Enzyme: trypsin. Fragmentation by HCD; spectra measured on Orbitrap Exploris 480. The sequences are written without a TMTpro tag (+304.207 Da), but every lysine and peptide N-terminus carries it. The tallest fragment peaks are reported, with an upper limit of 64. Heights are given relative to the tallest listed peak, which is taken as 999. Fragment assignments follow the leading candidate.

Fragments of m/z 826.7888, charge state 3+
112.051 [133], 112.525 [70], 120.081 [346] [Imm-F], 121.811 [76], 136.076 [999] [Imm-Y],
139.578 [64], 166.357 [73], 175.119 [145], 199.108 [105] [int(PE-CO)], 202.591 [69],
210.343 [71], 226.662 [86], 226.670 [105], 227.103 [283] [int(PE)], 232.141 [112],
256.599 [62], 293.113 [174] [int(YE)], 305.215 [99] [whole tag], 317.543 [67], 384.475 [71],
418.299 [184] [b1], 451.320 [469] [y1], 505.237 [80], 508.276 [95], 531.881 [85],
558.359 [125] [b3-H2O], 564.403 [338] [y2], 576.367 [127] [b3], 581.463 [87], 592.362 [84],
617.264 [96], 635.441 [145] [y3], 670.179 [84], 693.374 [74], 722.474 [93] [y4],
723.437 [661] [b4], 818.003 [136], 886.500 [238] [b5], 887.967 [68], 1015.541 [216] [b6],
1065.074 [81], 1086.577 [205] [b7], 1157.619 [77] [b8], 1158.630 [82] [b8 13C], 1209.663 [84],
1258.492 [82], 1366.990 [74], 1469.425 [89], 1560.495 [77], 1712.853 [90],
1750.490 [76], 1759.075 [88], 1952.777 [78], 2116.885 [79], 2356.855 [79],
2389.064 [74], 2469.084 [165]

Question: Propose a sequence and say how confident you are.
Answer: LASFYEAAIPEMESAIK (99%)